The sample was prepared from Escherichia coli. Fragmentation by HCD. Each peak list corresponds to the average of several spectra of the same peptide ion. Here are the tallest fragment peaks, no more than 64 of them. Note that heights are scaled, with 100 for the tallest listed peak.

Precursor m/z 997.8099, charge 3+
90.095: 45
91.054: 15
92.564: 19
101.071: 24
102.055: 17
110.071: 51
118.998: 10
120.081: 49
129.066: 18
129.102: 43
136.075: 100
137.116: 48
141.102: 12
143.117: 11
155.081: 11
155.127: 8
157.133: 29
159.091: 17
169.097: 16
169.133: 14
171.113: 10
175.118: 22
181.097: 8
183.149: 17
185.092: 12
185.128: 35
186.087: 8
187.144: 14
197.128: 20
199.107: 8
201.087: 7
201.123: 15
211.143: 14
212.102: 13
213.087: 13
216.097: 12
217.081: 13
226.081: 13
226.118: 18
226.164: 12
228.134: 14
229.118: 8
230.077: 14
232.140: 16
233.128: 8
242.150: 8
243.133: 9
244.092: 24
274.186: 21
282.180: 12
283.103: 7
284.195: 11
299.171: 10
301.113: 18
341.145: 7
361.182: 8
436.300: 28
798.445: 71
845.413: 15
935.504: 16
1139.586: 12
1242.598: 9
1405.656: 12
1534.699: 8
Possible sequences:
- ALNEGATITDEASALEYCGFHPQLVEGR	very likely, 90%
Formula: C129H199N35O45S
Calculated mass: 2990.4080 Da
Cleavages seen: 11 of 27
Protein: 2-C-methyl-D-erythritol 4-phosphate cytidylyltransferase (ispD, Q46893)
Position in protein: 181-208
Species: Escherichia coli
Residues the ladder does not order: A1-L2, E4-L15, G19-F20, P22-V25
Assignments:
* 101.071 = Imm-Q
* 102.055 = Imm-E
* 110.071 = Imm-H
* 120.081 = Imm-F
* 136.075 = Imm-Y
* 157.133 = a(2)
* 175.118 = y(1)
* 181.097 = y(3)²⁺
* 185.128 = b(2)
* 232.140 = y(2)
* 283.103 = internal-NEG-H2O
* 299.171 = b(3)
* 301.113 = internal-NEG
* 361.182 = y(3)
* 798.445 = y(7)
* 935.504 = y(8)
* 1139.586 = y(10)
* 1242.598 = y(11)
* 1405.656 = y(12)
* 1534.699 = y(13)